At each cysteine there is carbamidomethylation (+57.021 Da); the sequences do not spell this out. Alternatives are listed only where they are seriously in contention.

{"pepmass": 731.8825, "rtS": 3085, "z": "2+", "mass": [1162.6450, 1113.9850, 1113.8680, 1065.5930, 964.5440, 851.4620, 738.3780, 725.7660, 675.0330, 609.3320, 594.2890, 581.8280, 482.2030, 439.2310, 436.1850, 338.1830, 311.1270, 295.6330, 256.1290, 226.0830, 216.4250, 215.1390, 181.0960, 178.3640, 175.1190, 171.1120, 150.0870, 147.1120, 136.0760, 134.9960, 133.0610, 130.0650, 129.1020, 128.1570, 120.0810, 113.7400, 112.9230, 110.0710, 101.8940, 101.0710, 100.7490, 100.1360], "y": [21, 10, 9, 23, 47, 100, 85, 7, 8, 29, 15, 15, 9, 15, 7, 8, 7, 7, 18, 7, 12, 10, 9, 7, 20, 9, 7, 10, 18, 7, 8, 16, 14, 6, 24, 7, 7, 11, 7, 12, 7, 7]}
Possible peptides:
1. AGDGPTLIEAVTYR (confidence 0.99)
PTMs: none
Formula: C64H103N17O22
Calculated monoisotopic mass: 1461.7464 Da
Precursor error: +2.8 ppm
Matched intensity: 66%
Species: Mycobacterium tuberculosis
Observed mass: 1461.750 Da
Fragment assignments:
| m/z | ion |
|---|---|
| 851.4620 | y_7 |
| 738.3780 | y_6 |
| 964.5440 | y_8 |
| 609.3320 | y_5 |
| 1065.5930 | y_9 |
| 1162.6450 | y_10 |
| 175.1190 | y_1 |
| 136.0760 | imm Y |
| 256.1290 | int. GPT |
| 439.2310 | y_3 |
| 594.2890 | b_7-18 |
| 581.8280 | y_10^2 |
| 101.0710 | a_2 |
| 215.1390 | int. TL |
| 171.1120 | int. AV |
| 338.1830 | y_2 |
| 226.0830 | b_3-18 |

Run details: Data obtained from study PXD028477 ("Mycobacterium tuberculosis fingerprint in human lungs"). Organisms in this study: Homo sapiens and Mycobacterium tuberculosis H37Rv. Sample conditions: material: exhaled breath condensate; extract: total protein, trypsin digest. The protease used was trypsin. Instrument for these spectra: Q Exactive HF-X.